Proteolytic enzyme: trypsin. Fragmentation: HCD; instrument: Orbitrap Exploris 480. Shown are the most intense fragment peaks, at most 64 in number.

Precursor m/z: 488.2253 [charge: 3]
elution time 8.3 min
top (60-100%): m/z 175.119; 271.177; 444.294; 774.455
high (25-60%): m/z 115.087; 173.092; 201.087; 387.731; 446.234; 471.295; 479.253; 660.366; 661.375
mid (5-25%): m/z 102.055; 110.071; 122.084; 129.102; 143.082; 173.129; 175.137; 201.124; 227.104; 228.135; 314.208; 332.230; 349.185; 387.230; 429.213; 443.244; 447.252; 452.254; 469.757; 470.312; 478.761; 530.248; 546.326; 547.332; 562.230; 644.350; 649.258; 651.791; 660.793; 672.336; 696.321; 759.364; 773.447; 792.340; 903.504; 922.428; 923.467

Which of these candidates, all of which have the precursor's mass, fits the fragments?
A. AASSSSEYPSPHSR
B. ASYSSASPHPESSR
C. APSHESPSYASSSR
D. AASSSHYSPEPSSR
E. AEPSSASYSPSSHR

D
b and y ions matched in the spectrum: 5 for A, 3 for B, 3 for C, 10 for D and 3 for E.

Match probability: 0.99
Marked peaks: 175.119: y1; 446.234: y4; 115.087: a2; 759.364: y7; 672.336: y6; 660.793: y12++; 143.082: b2; 922.428: y8; 696.321: y13++; 651.791: y12-H2O++; 110.071: imm. H; 530.248: y9++; 349.185: y3; 429.213: y4-NH3; 102.055: imm. E